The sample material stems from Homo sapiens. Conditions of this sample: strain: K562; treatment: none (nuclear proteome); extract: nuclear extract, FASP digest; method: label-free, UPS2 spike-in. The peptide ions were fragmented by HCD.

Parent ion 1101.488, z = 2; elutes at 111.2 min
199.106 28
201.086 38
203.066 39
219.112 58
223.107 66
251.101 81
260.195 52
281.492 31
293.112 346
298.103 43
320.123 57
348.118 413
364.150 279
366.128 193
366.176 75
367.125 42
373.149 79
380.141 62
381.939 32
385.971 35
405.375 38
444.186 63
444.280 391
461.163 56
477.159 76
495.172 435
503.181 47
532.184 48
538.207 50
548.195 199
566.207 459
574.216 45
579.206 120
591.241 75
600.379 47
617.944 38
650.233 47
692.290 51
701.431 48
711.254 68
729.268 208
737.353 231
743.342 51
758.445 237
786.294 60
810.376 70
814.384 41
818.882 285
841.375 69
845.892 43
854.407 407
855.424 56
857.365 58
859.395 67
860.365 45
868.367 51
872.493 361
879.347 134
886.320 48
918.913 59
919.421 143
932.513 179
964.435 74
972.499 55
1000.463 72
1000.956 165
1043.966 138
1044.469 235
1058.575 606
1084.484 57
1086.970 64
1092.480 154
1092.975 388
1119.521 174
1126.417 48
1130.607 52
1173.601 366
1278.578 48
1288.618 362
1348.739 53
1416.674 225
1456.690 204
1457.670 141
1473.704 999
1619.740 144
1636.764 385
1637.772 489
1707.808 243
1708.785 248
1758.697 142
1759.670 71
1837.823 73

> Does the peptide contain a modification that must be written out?
No, none.

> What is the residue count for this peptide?
The peptide is 19 residues long.

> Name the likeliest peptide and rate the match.
DSYEAYGQDDWNGTRPSLK (0.99)

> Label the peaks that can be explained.
201.09 = internal-EA, 203.07 = b_2, 223.11 = internal-SY-CO, 251.10 = internal-SY, 260.20 = y_2, 293.11 = internal-YE, 348.12 = b_3-H2O, 364.15 = internal-YEA, 366.13 = b_3, 380.14 = internal-SYE, 444.28 = y_4, 477.16 = b_4-H2O, 495.17 = b_4, 548.20 = b_5-H2O, 566.21 = b_5, 600.38 = y_5, 701.43 = y_6, 711.25 = b_6-H2O, 729.27 = b_6, 737.35 = y_13(2+), 758.45 = y_7, 786.29 = b_7, 810.38 = y_14-NH3(2+), 818.88 = y_14(2+), 845.89 = y_15-NH3(2+), 854.41 = y_15(2+), 872.49 = y_8, 918.91 = y_16(2+), 1000.46 = y_17(2+), 1000.96 = y_17(2+) M+1, 1043.97 = y_18(2+), 1044.47 = y_18(2+) M+1, 1058.58 = y_9, 1092.48 = precursor-H2O(2+), 1092.98 = precursor-NH3(2+), 1173.60 = y_10, 1288.62 = y_11, 1416.67 = y_12, 1456.69 = y_13-NH3, 1473.70 = y_13, 1619.74 = y_14-NH3, 1636.76 = y_14, 1637.77 = y_14 M+1, 1707.81 = y_15, 1758.70 = b_15